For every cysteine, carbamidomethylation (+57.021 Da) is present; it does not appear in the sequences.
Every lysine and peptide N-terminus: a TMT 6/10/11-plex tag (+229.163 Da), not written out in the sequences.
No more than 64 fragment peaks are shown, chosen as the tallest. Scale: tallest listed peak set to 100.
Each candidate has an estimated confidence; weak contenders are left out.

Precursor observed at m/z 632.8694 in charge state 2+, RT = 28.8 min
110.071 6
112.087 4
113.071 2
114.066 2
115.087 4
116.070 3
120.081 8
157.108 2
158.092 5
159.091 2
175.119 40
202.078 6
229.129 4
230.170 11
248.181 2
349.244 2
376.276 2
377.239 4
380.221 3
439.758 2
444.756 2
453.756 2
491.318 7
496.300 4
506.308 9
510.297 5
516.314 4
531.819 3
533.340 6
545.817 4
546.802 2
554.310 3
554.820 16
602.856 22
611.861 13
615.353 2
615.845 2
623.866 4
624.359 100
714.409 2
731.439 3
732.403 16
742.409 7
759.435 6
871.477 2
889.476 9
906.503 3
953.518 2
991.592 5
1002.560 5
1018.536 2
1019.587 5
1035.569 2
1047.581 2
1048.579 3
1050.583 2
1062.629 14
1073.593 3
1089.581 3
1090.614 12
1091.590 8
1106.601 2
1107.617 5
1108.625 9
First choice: FRPEFLAR (0.98)
Mods: only the fixed ones; Monoisotopic mass: 1263.7291 Da; Precursor error: -3.8 ppm; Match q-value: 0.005; Observed mass: 1263.724 Da; Order taken from the database: P3-E4
Peak annotations:
112.087,imm R-NH3
120.081,imm F
157.108,y1-H2O
158.092,y1-NH3
175.119,y1
229.129,y2-NH3
230.170,tag ion
349.244,a1
377.239,b1
380.221,b4²⁺
444.756,y7²⁺
453.756,b5²⁺
506.308,y4
510.297,b6²⁺
516.314,b2-NH3
533.340,b2
545.817,b7²⁺
623.866,precursor-H2O²⁺
624.359,precursor-NH3²⁺
731.439,a4
732.403,y6
742.409,b4-NH3
759.435,b4
871.477,y7-NH3
889.476,b5-NH3
906.503,b5
991.592,a6
1002.560,b6-NH3
1019.587,b6
1073.593,b7-NH3

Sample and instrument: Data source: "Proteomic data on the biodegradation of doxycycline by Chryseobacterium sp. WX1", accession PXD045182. Organism(s): Chryseobacterium sp. P567. A doxycycline-degrading bacterium, Chryseobacterium sp. WX1, was studied to understand the molecular basis of doxycycline degradation. Cells were grown in triplicate in degradation medium with or without doxycycline (50 mg/L) for 24 h, and proteomes were compared by TMT-labelled quantitative proteomics, with the pooled TMT sample fractionated into 14 runs. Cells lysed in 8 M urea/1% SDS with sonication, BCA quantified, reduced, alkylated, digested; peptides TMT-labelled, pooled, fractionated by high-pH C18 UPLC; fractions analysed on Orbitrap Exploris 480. Conditions of this sample: strain: WX1; material: cells; time: 24 h; medium: doxycycline degradation medium. Proteins were cut into peptides with trypsin. Spectra were recorded on Orbitrap Exploris 480 using HCD fragmentation.